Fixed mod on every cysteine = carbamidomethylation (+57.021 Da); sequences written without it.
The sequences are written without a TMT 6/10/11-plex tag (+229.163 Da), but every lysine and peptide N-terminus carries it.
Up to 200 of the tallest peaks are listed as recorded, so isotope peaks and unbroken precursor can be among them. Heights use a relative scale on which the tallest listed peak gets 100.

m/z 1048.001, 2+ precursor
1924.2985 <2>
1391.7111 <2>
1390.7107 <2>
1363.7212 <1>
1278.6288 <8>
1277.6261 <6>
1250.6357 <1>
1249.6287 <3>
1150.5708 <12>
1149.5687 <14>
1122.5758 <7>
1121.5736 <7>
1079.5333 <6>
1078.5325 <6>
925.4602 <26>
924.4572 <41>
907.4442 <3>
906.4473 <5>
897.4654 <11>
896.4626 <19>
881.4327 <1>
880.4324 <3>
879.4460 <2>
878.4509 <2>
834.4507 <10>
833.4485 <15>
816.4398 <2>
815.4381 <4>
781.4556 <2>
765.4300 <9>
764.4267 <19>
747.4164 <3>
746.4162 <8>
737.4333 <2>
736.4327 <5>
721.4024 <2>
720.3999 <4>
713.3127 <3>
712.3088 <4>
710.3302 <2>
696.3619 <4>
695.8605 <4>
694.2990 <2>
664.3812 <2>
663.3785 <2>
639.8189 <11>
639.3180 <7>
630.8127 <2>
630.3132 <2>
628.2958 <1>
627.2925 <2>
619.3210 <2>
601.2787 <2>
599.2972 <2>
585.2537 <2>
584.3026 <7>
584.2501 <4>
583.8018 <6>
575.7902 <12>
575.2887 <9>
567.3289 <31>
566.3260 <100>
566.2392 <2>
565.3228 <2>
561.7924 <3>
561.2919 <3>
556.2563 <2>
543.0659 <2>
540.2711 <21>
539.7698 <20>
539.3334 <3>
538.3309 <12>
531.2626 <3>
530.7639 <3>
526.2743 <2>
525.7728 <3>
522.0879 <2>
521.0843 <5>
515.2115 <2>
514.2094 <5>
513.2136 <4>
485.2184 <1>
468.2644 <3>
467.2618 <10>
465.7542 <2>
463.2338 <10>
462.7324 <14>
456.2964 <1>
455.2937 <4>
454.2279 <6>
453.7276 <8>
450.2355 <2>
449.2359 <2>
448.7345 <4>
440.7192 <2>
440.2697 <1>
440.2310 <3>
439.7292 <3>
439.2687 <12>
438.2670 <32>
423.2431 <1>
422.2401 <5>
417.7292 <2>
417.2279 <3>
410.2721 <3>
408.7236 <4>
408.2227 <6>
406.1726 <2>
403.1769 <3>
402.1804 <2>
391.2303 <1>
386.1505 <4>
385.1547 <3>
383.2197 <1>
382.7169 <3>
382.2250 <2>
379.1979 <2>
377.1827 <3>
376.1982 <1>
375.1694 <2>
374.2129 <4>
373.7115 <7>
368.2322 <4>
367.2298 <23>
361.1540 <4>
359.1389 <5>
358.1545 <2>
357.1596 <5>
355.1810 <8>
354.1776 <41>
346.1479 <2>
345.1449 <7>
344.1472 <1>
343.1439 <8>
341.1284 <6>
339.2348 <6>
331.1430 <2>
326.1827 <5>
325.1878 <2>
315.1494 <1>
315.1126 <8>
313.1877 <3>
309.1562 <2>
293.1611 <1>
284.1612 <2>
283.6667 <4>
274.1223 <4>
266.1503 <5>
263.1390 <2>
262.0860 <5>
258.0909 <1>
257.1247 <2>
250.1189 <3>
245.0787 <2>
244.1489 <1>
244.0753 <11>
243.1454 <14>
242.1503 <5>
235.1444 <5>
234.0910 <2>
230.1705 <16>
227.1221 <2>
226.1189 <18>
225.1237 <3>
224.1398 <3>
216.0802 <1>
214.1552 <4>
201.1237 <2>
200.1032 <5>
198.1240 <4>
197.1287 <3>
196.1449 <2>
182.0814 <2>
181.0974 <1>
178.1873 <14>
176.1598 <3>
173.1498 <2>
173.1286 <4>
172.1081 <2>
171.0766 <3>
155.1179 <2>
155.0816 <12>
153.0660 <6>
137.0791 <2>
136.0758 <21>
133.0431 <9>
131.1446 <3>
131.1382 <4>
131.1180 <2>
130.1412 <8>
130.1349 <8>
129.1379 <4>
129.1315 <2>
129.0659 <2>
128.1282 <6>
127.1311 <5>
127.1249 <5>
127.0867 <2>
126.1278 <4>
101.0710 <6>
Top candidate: HAQPTCPGAQLCTVYY
Confidence: 0.99
Runners-up: none close
Mods: only the fixed ones
Molecular formula: C89[13C]4H140N23[15N]O27S2
Bonds covered: 12 of 15
From protein: Fatty acid synthase (FASN, P49327)
Residues: 1553-1568
Neutral mass: 2093.987 Da
Annotated peaks: imm. Q = 101.0710 | reporter = 126.1278 | PG-CO internal = 127.0867 | reporter = 127.1249 | reporter = 127.1311 | reporter = 128.1282 | GA internal = 129.0659 | reporter = 129.1315 | reporter = 129.1379 | reporter = 130.1349 | reporter = 130.1412 | reporter = 131.1382 | reporter = 131.1446 | imm. C(cam) = 133.0431 | imm. Y = 136.0758 | imm. Y iso1 = 137.0791 | PG internal = 155.0816 | AQ-CO internal = 172.1081 | TV-CO internal = 173.1286 | y1 = 182.0814 | QP-CO internal = 198.1240 | AQ internal = 200.1032 | TV internal = 201.1237 | QL-CO internal = 214.1552 | QP internal = 226.1189 | QP internal iso1 = 227.1221 | intact tag = 230.1705 | TC-CO internal = 234.0910 | VY-CO internal = 235.1444 | QL internal = 242.1503 | TC-H2O internal = 244.0753 | TC-H2O internal iso1 = 245.0787 | GAQ internal = 257.1247 | CP internal = 258.0909 | TC internal = 262.0860 | VY internal = 263.1390 | LC internal = 274.1223 | AQL internal = 313.1877 | CPG internal = 315.1126 | a1 = 339.2348 | PTC-H2O internal = 341.1284 | CTV-H2O internal = 343.1439 | CTV-H2O internal iso1 = 344.1472 | y2 = 345.1449 | y2 iso1 = 346.1479 | PGAQ internal = 354.1776 | PGAQ internal iso1 = 355.1810 | LCT-H2O internal = 357.1596 | PTC internal = 359.1389 | CTV internal = 361.1540 | b1 = 367.2298 | b1 iso1 = 368.2322 | LCT internal = 375.1694 | CPGA internal = 386.1505 | QLC internal = 402.1804 | a2 = 410.2721 | b2 = 438.2670 | b2 iso1 = 439.2687 | b2 iso2 = 440.2697 | PGAQL internal = 467.2618 | PGAQL internal iso1 = 468.2644 | PTCPG internal = 513.2136 | b8-H2O 2+ = 530.7639 | b8-H2O 2+ iso1 = 531.2626 | a3 = 538.3309 | a3 iso1 = 539.3334 | b8 2+ = 539.7698 | b8 2+ iso1 = 540.2711 | b3 = 566.3260 | b3 iso1 = 567.3289 | b9 2+ = 575.2887 | b9 2+ iso1 = 575.7902 | PTCPGA internal = 584.2501 | PTCPGA internal iso1 = 585.2537 | PGAQLC internal = 627.2925 | PGAQLC internal iso1 = 628.2958 | b10-H2O 2+ = 630.3132 | b10-H2O 2+ iso1 = 630.8127 | b10 2+ = 639.3180 | b4 = 663.3785 | b11 2+ = 695.8605 | b11 2+ iso1 = 696.3619 | a5 = 736.4327 | a5 iso1 = 737.4333 | b5-H2O = 746.4162 | b5-H2O iso1 = 747.4164 | b5 = 764.4267 | b5 iso1 = 765.4300 | a6 = 896.4626 | a6 iso1 = 897.4654 | b6-H2O = 906.4473 | b6-H2O iso1 = 907.4442 | b6 = 924.4572 | b6 iso1 = 925.4602 | b8 = 1078.5325 | b8 iso1 = 1079.5333 | a9 = 1121.5736 | a9 iso1 = 1122.5758 | b9 = 1149.5687 | b9 iso1 = 1150.5708 | a10 = 1249.6287 | a10 iso1 = 1250.6357 | b10 = 1277.6261 | b10 iso1 = 1278.6288 | b11 = 1390.7107 | b11 iso1 = 1391.7111

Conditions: The analysed material came from Homo sapiens. The digestion used trypsin. Spectra were recorded on Q Exactive using HCD fragmentation.